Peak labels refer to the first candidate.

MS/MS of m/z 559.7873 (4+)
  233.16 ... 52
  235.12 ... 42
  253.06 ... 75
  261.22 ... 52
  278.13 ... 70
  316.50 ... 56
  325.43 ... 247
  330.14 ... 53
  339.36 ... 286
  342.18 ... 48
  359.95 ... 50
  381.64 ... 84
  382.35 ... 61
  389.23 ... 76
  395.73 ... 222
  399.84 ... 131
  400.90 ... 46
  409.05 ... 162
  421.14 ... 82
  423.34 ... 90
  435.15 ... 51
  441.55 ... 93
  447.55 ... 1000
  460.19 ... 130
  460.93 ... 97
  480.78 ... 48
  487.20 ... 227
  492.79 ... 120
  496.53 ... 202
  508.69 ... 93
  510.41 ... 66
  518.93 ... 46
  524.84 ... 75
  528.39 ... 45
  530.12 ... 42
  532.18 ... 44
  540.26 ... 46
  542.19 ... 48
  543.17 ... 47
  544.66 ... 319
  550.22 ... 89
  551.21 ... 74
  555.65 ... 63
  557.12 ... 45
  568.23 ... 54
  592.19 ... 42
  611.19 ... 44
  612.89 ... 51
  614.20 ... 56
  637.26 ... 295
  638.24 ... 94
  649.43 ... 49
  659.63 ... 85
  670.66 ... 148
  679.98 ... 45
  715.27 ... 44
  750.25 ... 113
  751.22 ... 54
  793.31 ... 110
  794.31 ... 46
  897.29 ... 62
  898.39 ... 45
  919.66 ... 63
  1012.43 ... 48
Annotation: 278.13: y2 +MK, 550.22: y5 +GSQ, 637.26: y6 +S, 750.25: y7 +I, 897.29: y8 +F, 1012.43: y9 +D, 659.63: y12++ +PAH, 540.26: b5, 339.36: b6++ +H, 395.73: b7++ +L, 460.19: b8++ +E, 508.69: b9++ +P, 544.66: b10++ +A, 612.89: b11++ +H, 409.05: b11+++, 670.66: b12++ +D, 447.55: b12+++, 496.53: b13+++ +F, 532.18: y5-H2O, 638.24: y6 iso1, 751.22: y7 iso1, 898.39: y8 iso1
Possible identities:
1) RKAPSHLEPAHDFISGSQMK, 99%
Modifications: none | Chemical formula: C97H154N30O29S | Calculated mass: 2235.1219 Da | Mass error: -0.8 ppm | Bond coverage: 12 of 19 | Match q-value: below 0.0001 | Source protein: Uncharacterized protein YuaE (yuaE, O32078) | Protein's organism: Bacillus subtilis | Residues whose order the peaks leave open: R1-S5, G16-Q18, M19-K20

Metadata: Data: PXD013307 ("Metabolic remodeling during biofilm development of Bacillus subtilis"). The sample was sourced from Bacillus subtilis subsp. subtilis NCIB 3610 = ATCC 6051 = DSM 10. Experimental condition: strain: NCIB 3610; material: pellicle biofilm cells; time: 32 h. enzyme=trypsin. Note that fragmentation was by HCD. Fragments were measured at unit resolution, so match them within 0.5 m/z.